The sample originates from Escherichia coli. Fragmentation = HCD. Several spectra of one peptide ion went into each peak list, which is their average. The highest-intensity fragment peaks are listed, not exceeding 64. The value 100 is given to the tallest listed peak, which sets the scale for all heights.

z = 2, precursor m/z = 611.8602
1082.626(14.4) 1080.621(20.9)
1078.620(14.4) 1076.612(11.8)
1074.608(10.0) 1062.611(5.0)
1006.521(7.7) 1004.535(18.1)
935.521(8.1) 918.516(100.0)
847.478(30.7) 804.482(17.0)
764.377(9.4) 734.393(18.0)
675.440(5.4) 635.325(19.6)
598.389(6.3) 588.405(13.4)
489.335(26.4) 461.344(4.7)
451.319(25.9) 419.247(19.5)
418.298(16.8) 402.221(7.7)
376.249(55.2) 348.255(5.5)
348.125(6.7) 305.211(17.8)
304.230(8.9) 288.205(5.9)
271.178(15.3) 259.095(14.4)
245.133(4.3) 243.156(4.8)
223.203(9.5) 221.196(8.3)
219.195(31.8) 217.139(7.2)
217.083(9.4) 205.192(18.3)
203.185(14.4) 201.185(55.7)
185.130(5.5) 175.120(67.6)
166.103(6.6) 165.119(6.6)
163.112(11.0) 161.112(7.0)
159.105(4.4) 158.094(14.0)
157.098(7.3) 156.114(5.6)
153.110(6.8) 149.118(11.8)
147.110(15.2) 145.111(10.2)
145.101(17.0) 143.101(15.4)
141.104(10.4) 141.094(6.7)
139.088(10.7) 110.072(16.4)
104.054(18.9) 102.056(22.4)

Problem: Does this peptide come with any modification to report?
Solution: Yes, modified as follows: an iTRAQ 8-plex tag on the N-terminus.

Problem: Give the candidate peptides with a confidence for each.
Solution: (itraq8)-ALVSEMLR
ID confidence: confident, 99%

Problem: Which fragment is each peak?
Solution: 102.056 E immonium; 104.054 M immonium; 158.094 y1-NH3; 175.120 y1; 271.178 y2-NH3; 288.205 y2; 305.211 whole tag; 348.125 internal SEM; 348.255 a1; 376.249 b1; 402.221 y3-NH3; 419.247 y3; 461.344 a2; 489.335 b2; 588.405 b3; 635.325 y5; 675.440 b4; 734.393 y6; 804.482 b5; 847.478 y7; 935.521 b6

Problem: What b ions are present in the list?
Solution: b1, b2, b3, b4, b5 and b6.

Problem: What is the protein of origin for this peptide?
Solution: Gamma-glutamyl phosphate reductase (proA, P07004), residues 182 to 189.